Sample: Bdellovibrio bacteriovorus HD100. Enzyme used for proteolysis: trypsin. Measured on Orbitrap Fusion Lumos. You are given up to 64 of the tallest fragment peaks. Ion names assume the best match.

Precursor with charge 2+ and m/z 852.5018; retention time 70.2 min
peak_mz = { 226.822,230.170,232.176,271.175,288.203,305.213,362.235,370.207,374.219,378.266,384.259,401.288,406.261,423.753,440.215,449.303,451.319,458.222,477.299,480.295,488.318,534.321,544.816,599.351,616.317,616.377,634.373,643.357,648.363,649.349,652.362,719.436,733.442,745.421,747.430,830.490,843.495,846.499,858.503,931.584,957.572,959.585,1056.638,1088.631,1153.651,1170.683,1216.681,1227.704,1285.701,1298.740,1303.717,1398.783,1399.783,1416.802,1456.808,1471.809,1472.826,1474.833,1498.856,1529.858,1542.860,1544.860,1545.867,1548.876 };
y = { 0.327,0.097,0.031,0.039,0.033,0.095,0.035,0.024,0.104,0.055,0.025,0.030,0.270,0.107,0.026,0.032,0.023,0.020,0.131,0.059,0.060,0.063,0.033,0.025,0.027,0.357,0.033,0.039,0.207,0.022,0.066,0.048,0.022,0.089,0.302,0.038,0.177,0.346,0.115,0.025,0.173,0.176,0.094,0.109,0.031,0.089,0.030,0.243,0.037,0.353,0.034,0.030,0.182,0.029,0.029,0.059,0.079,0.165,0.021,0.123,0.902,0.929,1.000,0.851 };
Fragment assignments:
y2: 288.203
y3: 401.288
y4: 488.318
y5: 616.377
y6: 745.421
y7: 858.503
y8: 957.572
y9: 1056.638
y10: 1170.683
y11: 1227.704
y12: 1298.740
b1: 406.261
b2: 477.299
b3: 534.321
b4: 648.363
b5: 747.430
b6: 846.499
b7: 959.585
b8: 1088.631
b9: 1216.681
b10: 1303.717
b11: 1416.802
y2-NH3: 271.175
y3-NH3: 384.259
y5-NH3: 599.351
y10-NH3: 1153.651
b10-H2O: 1285.701
b11-H2O: 1398.783
b11-NH3: 1399.783
a1: 378.266
a2: 449.303
a5: 719.436
a7: 931.584
prec-H2O 2+: 843.495
internal GNVV: 370.207
internal IEQS: 458.222
cleaved tag: 305.213
Ranking:
1. (tmtpro)-TAGNVVIEQSLLR (confidence 99%)
Mods: a TMTpro tag on the N-terminus | Chemical formula: C68[13C]7H131N19[15N]2O23 | Mass error: -0.7 ppm | Cleavages seen: 11 of 12 | Organism: Bdellovibrio bacteriovorus | Observed mass: 1702.989 Da